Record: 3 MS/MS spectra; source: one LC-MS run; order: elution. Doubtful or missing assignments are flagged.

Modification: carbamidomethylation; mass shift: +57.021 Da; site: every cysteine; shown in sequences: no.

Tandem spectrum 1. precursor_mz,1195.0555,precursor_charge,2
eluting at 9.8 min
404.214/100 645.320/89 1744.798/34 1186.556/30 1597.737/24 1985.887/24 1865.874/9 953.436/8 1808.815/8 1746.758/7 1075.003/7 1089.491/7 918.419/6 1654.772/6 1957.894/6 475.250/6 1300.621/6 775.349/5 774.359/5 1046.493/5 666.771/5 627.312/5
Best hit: GPSGPQGPGGP[Oxidation]P[Oxidation]GPKGNSGEP[Oxidation]GAP[Oxidation]GSK [less likely, 15%]; GPSGPQGPGGPP[Oxidation]GP[Oxidation]KGNSGEP[Oxidation]GAP[Oxidation]GSK [less likely, 15%]; GPSGPQGP[Oxidation]GGPP[Oxidation]GPKGNSGEP[Oxidation]GAP[Oxidation]GSK [less likely, 5%]; something else [more likely than not, 65%]
Neutral mass: 2388.096 Da
Fragment annotation, assuming the first: 404.214 y4; 475.250 y5; 627.312 y7-H2O; 645.320 y7; 774.359 y8; 775.349 b10-NH3; 918.419 y10; 1089.491 y12; 1186.556 prec-NH3^2+; 1300.621 b15; 1597.737 y17; 1654.772 y18; 1744.798 b20; 1808.815 y20; 1865.874 y21; 1957.894 a23; 1985.887 b23

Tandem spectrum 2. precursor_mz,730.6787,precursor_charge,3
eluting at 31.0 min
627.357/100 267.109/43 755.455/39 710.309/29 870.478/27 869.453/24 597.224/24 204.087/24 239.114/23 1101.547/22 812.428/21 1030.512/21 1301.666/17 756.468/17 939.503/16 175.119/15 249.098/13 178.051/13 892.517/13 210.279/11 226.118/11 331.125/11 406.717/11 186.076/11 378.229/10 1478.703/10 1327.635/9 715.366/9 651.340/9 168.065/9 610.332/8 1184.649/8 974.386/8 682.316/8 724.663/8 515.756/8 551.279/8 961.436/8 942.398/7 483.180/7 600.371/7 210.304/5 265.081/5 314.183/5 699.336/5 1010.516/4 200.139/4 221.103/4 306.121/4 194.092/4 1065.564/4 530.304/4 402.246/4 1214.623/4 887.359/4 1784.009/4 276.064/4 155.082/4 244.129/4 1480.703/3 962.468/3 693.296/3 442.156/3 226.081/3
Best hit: not identified
Neutral mass: 2189.014 Da

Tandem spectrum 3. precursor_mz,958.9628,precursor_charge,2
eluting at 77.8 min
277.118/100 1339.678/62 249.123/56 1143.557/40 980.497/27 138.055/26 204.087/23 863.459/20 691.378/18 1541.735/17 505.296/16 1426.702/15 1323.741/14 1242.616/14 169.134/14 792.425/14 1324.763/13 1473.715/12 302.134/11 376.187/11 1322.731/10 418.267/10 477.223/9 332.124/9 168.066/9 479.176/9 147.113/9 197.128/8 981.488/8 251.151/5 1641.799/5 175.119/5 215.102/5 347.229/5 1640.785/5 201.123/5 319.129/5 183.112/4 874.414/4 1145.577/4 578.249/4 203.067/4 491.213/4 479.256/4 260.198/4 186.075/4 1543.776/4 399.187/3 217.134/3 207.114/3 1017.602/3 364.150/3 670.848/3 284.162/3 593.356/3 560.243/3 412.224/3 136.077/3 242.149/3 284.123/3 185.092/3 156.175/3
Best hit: FEVDSPVYN[Deamidated]ATWSASLK at M+2 [highly likely, 90%]
PTMs: deamidation on N9
From protein: Apolipoprotein B-100 (APOB, P04114)
Neutral mass: 1915.911 Da (M+2 peak)
Fragment annotation: 136.077 Y immonium; 147.113 y1; 249.123 a2; 260.198 y2; 277.118 b2; 284.123 int(VDS-H2O); 284.162 int(SPV); 302.134 int(VDS); 347.229 y3; 376.187 b3; 399.187 int(VDSP); 418.267 y4; 491.213 b4; 505.296 y5; 560.243 b5-H2O; 578.249 b5; 691.378 y6; 792.425 y7; 863.459 y8

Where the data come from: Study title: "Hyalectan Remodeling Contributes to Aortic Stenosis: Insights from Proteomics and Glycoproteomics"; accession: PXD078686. Sample species: Homo sapiens. Sample conditions: material: aortic valve leaflet; extract: 4 M guanidine hydrochloride extract (core matrisome), deglycosylated. Proteins were subjected to digestion with trypsin. Setup: Q Exactive HF, HCD.